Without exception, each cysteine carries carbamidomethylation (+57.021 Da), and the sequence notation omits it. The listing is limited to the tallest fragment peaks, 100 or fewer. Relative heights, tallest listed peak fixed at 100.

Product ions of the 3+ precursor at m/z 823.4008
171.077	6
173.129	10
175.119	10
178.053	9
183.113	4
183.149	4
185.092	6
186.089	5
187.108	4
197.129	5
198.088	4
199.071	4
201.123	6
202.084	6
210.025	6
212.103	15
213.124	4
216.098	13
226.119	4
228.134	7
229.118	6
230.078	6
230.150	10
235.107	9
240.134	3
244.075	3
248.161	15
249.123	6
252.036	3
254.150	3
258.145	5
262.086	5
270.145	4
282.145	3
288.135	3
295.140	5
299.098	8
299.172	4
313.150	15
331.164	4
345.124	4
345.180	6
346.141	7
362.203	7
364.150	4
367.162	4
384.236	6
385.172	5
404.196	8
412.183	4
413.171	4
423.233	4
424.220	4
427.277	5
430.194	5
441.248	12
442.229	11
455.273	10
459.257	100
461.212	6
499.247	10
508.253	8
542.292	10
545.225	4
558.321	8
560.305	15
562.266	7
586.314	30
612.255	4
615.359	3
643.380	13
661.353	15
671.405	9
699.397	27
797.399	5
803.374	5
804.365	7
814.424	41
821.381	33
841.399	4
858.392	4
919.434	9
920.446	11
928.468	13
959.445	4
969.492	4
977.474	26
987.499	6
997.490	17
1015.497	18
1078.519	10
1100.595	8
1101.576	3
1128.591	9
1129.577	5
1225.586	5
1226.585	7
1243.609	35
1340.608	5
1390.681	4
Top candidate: RINAMLDNSLDFTGVCTTPNTK, 99%
Modifications: only the fixed ones; Formula: C103H170N30O36S2; Matched intensity: 77%; Precursor neutral mass: 2467.181 Da
Fragment annotation: 173.129 is internal-SL-CO, 183.113 is internal-SL-H2O, 186.089 is internal-NA, 198.088 is internal-NT-H2O, 201.123 is internal-SL, 202.084 is internal-NS, 212.103 is internal-PN, 216.098 is internal-NT, 228.134 is internal-IN, 229.118 is internal-LD, 230.078 is internal-DN, 230.150 is y2-H2O, 240.134 is internal-TGV-H2O, 244.075 is internal-CT-H2O, 248.161 is y2, 249.123 is internal-FT, 258.145 is internal-TGV, 262.086 is internal-CT, 295.140 is internal-TPN-H2O, 299.172 is internal-INA, 313.150 is internal-TPN, 345.180 is y3-NH3, 346.141 is internal-DFT-H2O, 362.203 is y3, 364.150 is internal-DFT, 384.236 is b3, 427.277 is a4, 430.194 is internal-LDNS, 441.248 is y4-H2O, 442.229 is y4-NH3, 455.273 is b4, 459.257 is y4, 499.247 is b9-H2O++, 508.253 is b9++, 542.292 is y5-H2O, 558.321 is a5, 560.305 is y5, 586.314 is b5, 661.353 is y6, 671.405 is a6, 699.397 is b6, 797.399 is b7-NH3, 803.374 is y7-H2O, 814.424 is b7, 821.381 is y7, 920.446 is y8, 928.468 is b8, 977.474 is y9, 987.499 is a9, 997.490 is b9-H2O, 1015.497 is b9, 1078.519 is y10, 1100.595 is a10, 1128.591 is b10, 1225.586 is y11, 1226.585 is b11-NH3, 1243.609 is b11, 1340.608 is y12, 1390.681 is b12

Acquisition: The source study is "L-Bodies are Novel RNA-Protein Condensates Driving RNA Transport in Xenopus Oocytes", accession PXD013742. organism=Xenopus laevis. Formaldehyde cross-linked oocyte lysate, Sephacryl S400 size-exclusion, immunoprecipitation of void fractions, tryptic digestion, C18 Sep-Pak desalting; 90 min reversed-phase C18 gradient on Agilent 1200 HPLC with Q Exactive Plus. Experimental condition: material: oocyte lysate, cross-linked, size-exclusion void-volume fractions; time: stage II oocyte. Protein digestion was performed with trypsin.